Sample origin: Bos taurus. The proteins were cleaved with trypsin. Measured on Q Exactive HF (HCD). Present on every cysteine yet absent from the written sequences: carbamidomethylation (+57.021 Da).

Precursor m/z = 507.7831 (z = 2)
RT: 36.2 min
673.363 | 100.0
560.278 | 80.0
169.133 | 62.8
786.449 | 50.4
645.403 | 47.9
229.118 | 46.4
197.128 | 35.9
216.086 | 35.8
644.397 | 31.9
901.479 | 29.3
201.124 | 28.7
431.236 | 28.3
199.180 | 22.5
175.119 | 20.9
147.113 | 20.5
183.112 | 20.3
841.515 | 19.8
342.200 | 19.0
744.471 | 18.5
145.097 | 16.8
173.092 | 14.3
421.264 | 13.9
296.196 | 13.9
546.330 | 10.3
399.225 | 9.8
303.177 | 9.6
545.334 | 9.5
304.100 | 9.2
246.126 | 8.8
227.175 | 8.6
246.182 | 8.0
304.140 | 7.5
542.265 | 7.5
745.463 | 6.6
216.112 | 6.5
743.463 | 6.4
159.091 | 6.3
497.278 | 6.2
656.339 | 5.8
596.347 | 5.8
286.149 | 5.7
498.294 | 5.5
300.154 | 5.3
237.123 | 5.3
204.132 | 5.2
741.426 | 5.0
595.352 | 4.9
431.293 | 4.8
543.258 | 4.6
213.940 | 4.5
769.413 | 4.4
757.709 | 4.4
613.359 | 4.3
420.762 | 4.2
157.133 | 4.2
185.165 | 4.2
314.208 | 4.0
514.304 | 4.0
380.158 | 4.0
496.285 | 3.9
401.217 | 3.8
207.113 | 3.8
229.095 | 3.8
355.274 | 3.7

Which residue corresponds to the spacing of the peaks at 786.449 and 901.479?
Gap 115.030: aspartate (D), residue mass 115.027.

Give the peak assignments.
y1 175.119, y2 303.177, y3 431.236, y4 560.278, y5 673.363, y6 786.449, y7 901.479, b2 229.118, b3 342.200, y2-NH3 286.149, y4-H2O 542.265, y4-NH3 543.258, y5-NH3 656.339, y6-NH3 769.413, a2 201.124, a3 314.208, internal IL-CO 199.180, internal IL 227.175

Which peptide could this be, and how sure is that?
LDILEQQR [firm]

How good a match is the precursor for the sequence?
The calculated m/z is 507.7826, so the error is +1.1 ppm.

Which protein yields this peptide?
Rab effector Noc2 (RPH3AL, Q58D79), residues 65 to 72.

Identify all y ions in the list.
y1, y2, y3, y4, y5, y6 and y7.

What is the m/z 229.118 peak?
Ion: b2. m/z: 229.118. Corresponds to the first 2 residues (LD), charge 1+.